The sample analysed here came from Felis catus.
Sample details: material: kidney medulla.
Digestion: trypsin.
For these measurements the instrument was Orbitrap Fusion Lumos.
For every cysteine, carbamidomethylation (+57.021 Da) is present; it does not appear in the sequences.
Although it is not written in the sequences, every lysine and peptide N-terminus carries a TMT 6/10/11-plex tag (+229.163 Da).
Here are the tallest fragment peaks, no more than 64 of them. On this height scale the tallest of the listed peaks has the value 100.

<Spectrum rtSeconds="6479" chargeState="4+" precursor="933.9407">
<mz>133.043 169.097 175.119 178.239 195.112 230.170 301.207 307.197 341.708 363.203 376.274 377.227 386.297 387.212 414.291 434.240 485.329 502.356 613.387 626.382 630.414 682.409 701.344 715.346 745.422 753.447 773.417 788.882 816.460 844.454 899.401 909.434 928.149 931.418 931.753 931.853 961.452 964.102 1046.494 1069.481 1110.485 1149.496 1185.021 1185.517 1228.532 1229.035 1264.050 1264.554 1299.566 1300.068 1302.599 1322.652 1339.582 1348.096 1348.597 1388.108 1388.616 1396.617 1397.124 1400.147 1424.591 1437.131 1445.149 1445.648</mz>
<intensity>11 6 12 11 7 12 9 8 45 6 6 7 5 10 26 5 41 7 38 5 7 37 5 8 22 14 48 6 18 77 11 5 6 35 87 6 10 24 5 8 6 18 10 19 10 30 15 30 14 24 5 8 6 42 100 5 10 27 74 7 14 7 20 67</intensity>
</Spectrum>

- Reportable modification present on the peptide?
  The answer is no.

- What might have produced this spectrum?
  ALAQCAPPPAASACSELVREPGCGCCLTCALR
Estimated probability: 0.99
Alternative assignments: n/a

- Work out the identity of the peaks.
  133.043	C(cam) immonium
175.119	y1
230.170	cleaved tag
301.207	b1
363.203	int APPP
386.297	a2
414.291	b2
434.240	int PPPAA
485.329	b3
613.387	b4
745.422	a5
773.417	b5
816.460	a6
844.454	b6
931.418	y25+++
931.753	y25+++ iso1
961.452	y16++
1069.481	y18++
1110.485	y9
1149.496	y19++
1185.021	y20++
1185.517	y20++ iso1
1228.532	y21++
1229.035	y21++ iso1
1264.050	y22++
1264.554	y22++ iso1
1299.566	y23++
1300.068	y23++ iso1
1339.582	y24-NH3++
1348.096	y24++
1348.597	y24++ iso1
1388.108	y25-NH3++
1388.616	y25-NH3++ iso1
1396.617	y25++
1397.124	y25++ iso1
1424.591	y12
1445.149	y26++
1445.648	y26++ iso1

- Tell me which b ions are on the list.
  b1, b2, b3, b4, b5 and b6.

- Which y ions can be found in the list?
  y1, y9, y12, y16, y18, y19, y20, y21, y22, y23, y24, y25 and y26.

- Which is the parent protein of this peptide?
  Insulin-like growth factor-binding protein 3 (IGFBP3, A0ABI7X3Y3), residues 47 to 78.

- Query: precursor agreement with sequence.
  The calculated value is m/z 933.9407, and the resulting error is 0.0 ppm.